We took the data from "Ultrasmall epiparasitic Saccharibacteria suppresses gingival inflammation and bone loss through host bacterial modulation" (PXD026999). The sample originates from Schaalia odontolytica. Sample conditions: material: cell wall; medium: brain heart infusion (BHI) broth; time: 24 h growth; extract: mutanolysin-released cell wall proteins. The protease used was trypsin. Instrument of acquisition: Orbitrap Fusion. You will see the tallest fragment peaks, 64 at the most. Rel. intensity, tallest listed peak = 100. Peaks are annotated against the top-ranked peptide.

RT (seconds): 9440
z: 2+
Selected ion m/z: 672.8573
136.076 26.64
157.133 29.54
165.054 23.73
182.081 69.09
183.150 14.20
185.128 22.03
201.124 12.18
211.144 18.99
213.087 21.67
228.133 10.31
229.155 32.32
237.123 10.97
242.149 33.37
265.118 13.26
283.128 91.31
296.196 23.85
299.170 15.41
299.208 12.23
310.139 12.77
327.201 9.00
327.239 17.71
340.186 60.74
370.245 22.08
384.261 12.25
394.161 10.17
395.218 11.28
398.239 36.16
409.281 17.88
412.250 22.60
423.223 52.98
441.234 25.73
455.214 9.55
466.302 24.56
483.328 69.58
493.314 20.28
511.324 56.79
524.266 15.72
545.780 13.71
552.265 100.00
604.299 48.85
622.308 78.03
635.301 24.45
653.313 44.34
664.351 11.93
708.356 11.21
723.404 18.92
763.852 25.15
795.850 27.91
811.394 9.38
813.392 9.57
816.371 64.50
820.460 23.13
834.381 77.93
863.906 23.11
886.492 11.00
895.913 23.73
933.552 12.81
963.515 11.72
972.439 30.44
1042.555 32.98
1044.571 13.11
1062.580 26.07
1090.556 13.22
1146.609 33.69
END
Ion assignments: {"136.076": "imm(Y)", "157.133": "a2", "182.081": "y1", "183.150": "int(PL-28)", "185.128": "b2", "211.144": "int(PL)", "213.087": "int(PD)", "228.133": "int(GLG)", "242.149": "b3", "265.118": "y2-18", "283.128": "y2", "310.139": "int(PDP)", "327.201": "int(GLGV)", "340.186": "int(PLE)", "384.261": "a5", "394.161": "y3-18", "412.250": "b5", "423.223": "int(PDPL)", "441.234": "int(PLET)", "455.214": "int(DPLE)", "483.328": "a6", "493.314": "b6-18", "511.324": "b6", "552.265": "int(PDPLE)", "604.299": "y5-18", "622.308": "y5", "653.313": "int(PDPLET)", "723.404": "b8", "816.371": "y7-18", "820.460": "b9", "834.381": "y7", "1044.571": "b11-18", "1062.580": "b11"}
Assignment: ALGLGVPDPLETY (secure, 99%)
PTMs: none
Molecular formula: C62H97N13O20
Backbone bonds with an ion: 8 of 12
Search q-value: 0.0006
Precursor neutral mass: 1343.700 Da
Cleavage: one end was not made by the enzyme
Residues the ladder does not order: A1-L2, L4-G5, P7-D8, L10-E11